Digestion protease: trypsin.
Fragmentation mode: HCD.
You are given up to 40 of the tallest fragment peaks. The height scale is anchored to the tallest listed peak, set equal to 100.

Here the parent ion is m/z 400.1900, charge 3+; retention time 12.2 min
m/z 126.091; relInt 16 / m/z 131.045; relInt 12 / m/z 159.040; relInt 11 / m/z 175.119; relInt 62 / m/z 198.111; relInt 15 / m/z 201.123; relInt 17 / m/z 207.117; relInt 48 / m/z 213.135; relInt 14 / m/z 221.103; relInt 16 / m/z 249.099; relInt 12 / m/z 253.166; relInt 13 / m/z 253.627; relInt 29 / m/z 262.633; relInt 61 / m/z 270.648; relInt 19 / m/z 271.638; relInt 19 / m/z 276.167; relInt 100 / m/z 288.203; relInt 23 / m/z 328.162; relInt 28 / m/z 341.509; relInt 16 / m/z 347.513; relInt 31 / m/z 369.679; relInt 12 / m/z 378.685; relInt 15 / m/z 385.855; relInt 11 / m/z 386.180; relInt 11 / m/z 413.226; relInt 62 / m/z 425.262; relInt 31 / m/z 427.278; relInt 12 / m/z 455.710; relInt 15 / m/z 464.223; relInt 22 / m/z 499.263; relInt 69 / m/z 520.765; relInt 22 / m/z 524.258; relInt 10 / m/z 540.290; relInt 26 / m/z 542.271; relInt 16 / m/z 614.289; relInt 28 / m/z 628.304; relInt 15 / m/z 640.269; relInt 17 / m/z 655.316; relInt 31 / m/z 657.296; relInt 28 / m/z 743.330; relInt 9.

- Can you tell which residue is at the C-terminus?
  Arginine, symbol R.

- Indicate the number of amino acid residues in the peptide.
  9 residues in total.

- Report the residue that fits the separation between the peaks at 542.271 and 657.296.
  A residue mass of 115.027, that of aspartate (D), matches the observed gap of 115.025.

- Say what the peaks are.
  175.119	y1
276.167	y2
413.226	y3
207.117	y3++
464.223	y7++
520.765	y8++
347.513	y8+++
159.040	b1
542.271	b4
271.638	b4++
657.296	b5
198.111	y3-H2O++
455.710	y7-NH3++
524.258	b4-H2O
262.633	b4-H2O++
640.269	b5-NH3
131.045	a1
386.180	RND internal
499.263	LRND internal

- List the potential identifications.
  (+43.01)-DLRNDEHTR
Certainty: almost certain, 99%
Could also be: none found